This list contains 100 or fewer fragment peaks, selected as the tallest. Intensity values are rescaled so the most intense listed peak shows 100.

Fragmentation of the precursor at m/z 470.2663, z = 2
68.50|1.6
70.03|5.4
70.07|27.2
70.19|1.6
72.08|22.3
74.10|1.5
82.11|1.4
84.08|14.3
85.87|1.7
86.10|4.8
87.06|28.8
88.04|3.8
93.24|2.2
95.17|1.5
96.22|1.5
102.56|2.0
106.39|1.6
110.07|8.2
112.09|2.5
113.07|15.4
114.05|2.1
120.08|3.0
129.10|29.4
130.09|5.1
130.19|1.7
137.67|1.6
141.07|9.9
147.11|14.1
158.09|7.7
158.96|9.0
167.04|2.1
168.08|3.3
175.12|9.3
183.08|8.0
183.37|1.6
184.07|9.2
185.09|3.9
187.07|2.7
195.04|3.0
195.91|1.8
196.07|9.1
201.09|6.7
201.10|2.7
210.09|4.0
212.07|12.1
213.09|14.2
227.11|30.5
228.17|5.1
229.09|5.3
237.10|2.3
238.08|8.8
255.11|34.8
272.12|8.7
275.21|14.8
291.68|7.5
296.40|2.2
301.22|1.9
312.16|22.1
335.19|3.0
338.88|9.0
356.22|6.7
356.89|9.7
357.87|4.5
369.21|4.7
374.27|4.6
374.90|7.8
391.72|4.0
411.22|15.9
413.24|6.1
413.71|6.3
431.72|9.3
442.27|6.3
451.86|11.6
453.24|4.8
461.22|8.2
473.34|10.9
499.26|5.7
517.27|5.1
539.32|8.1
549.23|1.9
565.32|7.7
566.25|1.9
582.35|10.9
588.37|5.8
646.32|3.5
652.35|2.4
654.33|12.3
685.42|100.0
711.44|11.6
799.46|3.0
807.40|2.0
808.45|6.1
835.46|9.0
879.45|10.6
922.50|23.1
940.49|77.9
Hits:
1) [Delta:H(2)C(2)]-NNPDVVKK: 55%
Measured neutral mass: 938.518 Da
Assigned peaks: {"imm P": 70.07, "imm V": 72.08, "imm K-17": 84.08, "imm N": 87.06, "imm D": 88.04, "a1": 113.07, "y1-18": 129.10, "y1-17": 130.09, "b1": 141.07, "y1": 147.11, "a2": 227.11, "b2-18": 237.10, "b2-17": 238.08, "b2": 255.11, "y2": 275.21, "int. PDV": 312.16, "y3": 374.27, "y7-17(2+)": 391.72, "int. PDVV": 411.22, "y4": 473.34, "int. PDVVK": 539.32, "b5-17": 549.23, "b5": 566.25, "y5": 588.37, "y6": 685.42, "y7": 799.46}

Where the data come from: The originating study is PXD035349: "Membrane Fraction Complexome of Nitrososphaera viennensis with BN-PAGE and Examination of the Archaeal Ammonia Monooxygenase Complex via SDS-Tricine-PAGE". Biological source: Nitrososphaera viennensis EN76. Experimental condition: strain: EN76; material: membrane fraction; medium: freshwater medium with ammonium chloride and pyruvate; setting: continuous bioreactor culture; extract: n-dodecyl-beta-D-maltoside solubilised membrane proteins, gel bands. Proteins were cut into peptides with trypsin. Measurements were performed with Q Exactive HF as the instrument. Charge deconvolution was applied to those fragments whose charge was readable.